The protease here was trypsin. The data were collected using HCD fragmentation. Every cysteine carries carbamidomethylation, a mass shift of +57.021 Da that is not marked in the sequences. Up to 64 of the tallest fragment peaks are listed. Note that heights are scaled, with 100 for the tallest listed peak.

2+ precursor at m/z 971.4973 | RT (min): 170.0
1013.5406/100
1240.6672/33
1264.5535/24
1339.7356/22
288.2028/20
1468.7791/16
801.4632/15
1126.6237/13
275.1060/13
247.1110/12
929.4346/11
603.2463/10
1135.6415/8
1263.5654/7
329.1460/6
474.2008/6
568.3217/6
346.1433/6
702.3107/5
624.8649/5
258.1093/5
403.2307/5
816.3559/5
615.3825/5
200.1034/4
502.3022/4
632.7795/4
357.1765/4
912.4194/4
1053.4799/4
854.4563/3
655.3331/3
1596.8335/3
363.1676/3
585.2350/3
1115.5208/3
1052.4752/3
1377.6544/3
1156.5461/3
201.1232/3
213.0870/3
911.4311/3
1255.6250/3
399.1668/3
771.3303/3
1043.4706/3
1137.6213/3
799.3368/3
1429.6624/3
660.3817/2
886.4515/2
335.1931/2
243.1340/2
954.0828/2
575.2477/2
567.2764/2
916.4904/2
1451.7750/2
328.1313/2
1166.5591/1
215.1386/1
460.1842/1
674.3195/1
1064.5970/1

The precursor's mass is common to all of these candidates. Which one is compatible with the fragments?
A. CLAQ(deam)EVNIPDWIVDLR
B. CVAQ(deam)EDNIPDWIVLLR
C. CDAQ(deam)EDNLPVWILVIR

Option: A; peptide: CLAQ(deam)EVNIPDWIVDLR.

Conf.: very strong
Labelled peaks: internal PD 213.0870 | y2 288.2028 | internal PDW 399.1668 | y3 403.2307 | b4 474.2008 | y4 502.3022 | a5 575.2477 | b5-H2O 585.2350 | b5 603.2463 | y5 615.3825 | a6 674.3195 | b6 702.3107 | y6 801.4632 | b7 816.3559 | b8-H2O 911.4311 | b8-NH3 912.4194 | y7 916.4904 | b8 929.4346 | y8 1013.5406 | y9 1126.6237 | y10 1240.6672 | y11 1339.7356 | y12 1468.7791